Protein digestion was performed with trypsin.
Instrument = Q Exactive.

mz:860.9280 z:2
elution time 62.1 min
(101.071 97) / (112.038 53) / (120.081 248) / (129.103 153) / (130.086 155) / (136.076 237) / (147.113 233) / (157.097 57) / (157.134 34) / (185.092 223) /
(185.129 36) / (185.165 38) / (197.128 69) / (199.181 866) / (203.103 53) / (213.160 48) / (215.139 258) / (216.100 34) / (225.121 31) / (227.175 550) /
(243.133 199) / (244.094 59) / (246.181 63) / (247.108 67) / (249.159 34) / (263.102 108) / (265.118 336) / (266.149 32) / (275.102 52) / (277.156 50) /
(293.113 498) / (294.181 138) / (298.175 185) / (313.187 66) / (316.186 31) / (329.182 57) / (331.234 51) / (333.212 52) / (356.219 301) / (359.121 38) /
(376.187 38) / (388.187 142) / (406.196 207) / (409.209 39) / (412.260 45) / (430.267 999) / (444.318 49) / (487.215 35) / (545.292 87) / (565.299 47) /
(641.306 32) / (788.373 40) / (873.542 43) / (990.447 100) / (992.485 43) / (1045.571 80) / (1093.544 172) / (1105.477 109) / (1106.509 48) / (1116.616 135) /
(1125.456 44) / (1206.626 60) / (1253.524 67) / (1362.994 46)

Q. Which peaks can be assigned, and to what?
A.
  101.071 Q immonium
  120.081 F immonium
  129.103 y(1)-18
  130.086 y(1)-17
  147.113 y(1)
  157.097 internal PS-28
  185.092 internal PS
  199.181 a(2)
  215.139 internal IE-28
  216.100 internal QD-28
  225.121 internal IE-18
  227.175 b(2)
  243.133 internal IE
  244.094 internal QD
  246.181 y(2)
  263.102 internal FD
  316.186 y(3)-17
  333.212 y(3)
  356.219 b(3)
  359.121 internal QDD
  376.187 internal LFD
  412.260 y(4)-18
  430.267 y(4)
  487.215 y(9)-17(2+)
  545.292 y(5)
  788.373 y(7)
  990.447 y(9)
  1105.477 y(10)

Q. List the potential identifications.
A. LIELFDMAQDDPSVK (confidence 99%)
Probably co-isolated: EYIVVAGDTLSQIALK [z=2] - b(2) 293.113, y(3) 331.234, b(3) 406.196, y(4) 444.318, y(8) 873.542, y(11) 1116.616